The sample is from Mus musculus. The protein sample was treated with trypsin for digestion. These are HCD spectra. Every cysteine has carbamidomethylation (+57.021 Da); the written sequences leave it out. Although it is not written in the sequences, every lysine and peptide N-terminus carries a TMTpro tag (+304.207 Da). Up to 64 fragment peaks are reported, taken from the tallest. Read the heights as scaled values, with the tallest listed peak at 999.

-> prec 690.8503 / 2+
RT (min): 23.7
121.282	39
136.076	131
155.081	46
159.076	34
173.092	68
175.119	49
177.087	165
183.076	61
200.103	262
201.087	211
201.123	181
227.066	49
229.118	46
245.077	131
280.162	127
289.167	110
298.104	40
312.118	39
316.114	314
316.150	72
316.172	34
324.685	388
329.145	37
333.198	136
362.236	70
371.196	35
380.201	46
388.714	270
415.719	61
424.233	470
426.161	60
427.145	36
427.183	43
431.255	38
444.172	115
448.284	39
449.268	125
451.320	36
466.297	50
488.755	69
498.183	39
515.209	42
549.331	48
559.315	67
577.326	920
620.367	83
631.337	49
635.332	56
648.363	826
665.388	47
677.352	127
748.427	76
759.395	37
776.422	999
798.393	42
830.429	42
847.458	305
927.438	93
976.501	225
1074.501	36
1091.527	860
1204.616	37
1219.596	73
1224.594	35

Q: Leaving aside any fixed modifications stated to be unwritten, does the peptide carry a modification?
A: The answer is no.

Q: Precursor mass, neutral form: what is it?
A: 1379.686 Da, from (m/z − 1.00728) × 2.

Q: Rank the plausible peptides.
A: {"GSQAQAEDLSA": "very strong, 99%"}

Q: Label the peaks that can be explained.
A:
159.076: y2-H2O
173.092: internal-AE-CO
177.087: y2
183.076: internal-AE-H2O
200.103: internal-QA
201.087: internal-AE
201.123: internal-LS
227.066: internal-ED-H2O
229.118: internal-DL
245.077: internal-ED
298.104: internal-AED-H2O
316.114: internal-AED
316.150: internal-DLS
329.145: internal-QAE
362.236: b1
431.255: b2-H2O
444.172: internal-QAED
449.268: b2
549.331: a3
559.315: b3-H2O
577.326: b3
620.367: a4
631.337: b4-NH3
648.363: b4
748.427: a5
759.395: b5-NH3
776.422: b5
830.429: b6-NH3
847.458: b6
976.501: b7
1074.501: b8-NH3
1091.527: b8
1204.616: b9

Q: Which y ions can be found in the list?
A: y2.

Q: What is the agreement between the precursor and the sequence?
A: Theoretical m/z 690.8499; mass error +0.5 ppm.

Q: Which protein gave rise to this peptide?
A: Talin-2 (Tln2, Q71LX4), residues 975 to 985.